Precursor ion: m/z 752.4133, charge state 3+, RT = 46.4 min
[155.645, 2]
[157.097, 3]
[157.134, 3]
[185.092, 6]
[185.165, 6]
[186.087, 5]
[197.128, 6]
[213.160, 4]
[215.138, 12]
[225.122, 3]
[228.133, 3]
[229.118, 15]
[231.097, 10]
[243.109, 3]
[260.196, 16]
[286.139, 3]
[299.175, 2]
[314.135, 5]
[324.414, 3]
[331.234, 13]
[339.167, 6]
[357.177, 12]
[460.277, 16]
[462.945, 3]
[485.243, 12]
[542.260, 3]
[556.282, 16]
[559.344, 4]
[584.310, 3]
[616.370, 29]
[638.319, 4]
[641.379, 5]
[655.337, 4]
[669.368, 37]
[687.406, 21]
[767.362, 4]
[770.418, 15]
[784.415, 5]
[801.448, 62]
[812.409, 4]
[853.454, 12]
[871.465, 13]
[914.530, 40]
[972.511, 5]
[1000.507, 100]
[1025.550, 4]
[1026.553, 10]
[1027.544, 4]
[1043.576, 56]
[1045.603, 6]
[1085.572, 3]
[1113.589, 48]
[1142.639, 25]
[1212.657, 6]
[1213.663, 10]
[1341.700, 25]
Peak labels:
mz,ion
260.20,y2+
331.23,y3+
460.28,y4+
559.34,y5+
616.37,y6+
687.41,y7+
801.45,y8+
914.53,y9+
1043.58,y10+
1142.64,y11+
485.24,b4+
556.28,b5+
669.37,b6+
770.42,b7+
871.47,b8+
1000.51,b9+
1113.59,b10+
1212.66,b11+
1341.70,b12+
784.42,y8-NH3+
1026.55,y10-NH3+
853.45,b8-H2O+
641.38,a6+
972.51,a9+
157.10,int. GV
185.17,int. LV-CO
186.09,int. NA
197.13,int. IT-H2O
213.16,int. LV
215.14,int. IT
228.13,int. IN
229.12,int. VE
231.10,int. TE
243.11,int. NAG
286.14,int. GVE
299.18,int. INA
339.17,int. EIN-H2O
357.18,int. EIN
1027.54,y10-NH3+ isotope
Peptide candidates: {"ARQEAITTELVEINAGVEALK": "very high, 99%"}
Matched intensity: 91% | Bonds covered: 16 of 20 | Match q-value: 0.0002 | Protein's organism: Helicobacter pylori

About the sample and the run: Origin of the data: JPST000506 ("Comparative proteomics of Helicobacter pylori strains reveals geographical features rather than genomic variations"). Recorded for this sample: organism: Helicobacter pylori. The peptides result from digestion with trypsin.